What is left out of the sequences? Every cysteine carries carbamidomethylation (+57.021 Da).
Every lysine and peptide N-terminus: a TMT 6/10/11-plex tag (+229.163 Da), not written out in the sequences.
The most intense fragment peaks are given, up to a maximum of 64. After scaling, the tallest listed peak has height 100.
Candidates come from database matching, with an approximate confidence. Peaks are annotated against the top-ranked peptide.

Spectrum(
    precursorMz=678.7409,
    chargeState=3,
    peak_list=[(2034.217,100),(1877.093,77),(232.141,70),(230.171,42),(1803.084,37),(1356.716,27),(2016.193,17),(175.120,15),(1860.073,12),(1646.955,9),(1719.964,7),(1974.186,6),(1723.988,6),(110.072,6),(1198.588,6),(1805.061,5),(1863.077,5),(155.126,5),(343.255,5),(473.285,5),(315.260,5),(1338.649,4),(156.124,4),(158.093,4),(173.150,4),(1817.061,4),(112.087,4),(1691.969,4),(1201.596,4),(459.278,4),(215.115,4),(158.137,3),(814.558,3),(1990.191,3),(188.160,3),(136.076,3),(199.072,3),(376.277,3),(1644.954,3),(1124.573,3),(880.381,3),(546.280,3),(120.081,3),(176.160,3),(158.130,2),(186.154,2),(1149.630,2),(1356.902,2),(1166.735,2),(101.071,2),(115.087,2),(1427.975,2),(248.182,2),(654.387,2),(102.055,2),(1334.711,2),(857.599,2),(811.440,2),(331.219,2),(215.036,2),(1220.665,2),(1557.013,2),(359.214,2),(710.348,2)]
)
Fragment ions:
prec: 2034.217
y2: 232.141
whole tag: 230.171
b11: 1803.084
y1: 175.120
b1: 343.255
a1: 315.260
y1-NH3: 158.093
R-NH3 immonium: 112.087
y12: 1691.969
y2-NH3: 215.115
b3: 814.558
y9: 1149.630
b7: 1356.902
y11: 1334.711
y10: 1220.665
b9: 1557.013
Proposed sequence: IKNAGGKVTMDGR
Estimated confidence: 0.99
Mods: only the fixed ones; Molecular formula: C79[13C]12H159N22[15N]3O24S; Mass error: -0.8 ppm; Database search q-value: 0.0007; Protein match: Protein phosphatase 1G (PPM1G, O15355); Taxon: Homo sapiens; Order not fixed by the main ion series: G5-K7, V8-T9, M10-D11

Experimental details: Origin (species): Homo sapiens. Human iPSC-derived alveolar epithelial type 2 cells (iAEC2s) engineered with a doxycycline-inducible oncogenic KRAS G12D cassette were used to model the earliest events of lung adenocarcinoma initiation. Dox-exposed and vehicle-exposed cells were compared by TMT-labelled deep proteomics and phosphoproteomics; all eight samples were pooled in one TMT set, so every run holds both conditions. Conditions of this sample: strain: iPSC line with NKX2-1 GFP and SFTPC tdTomato reporters; material: iPSC-derived alveolar epithelial type 2 cells; genotype: doxycycline-inducible KRAS G12D in AAVS1; extract: whole proteome; tmt mix: doxycycline vs vehicle. enzyme=trypsin. Spectra from Q Exactive HF-X. The peak lists were processed by MaxQuant, which moves fragments of known charge to their 1+ m/z.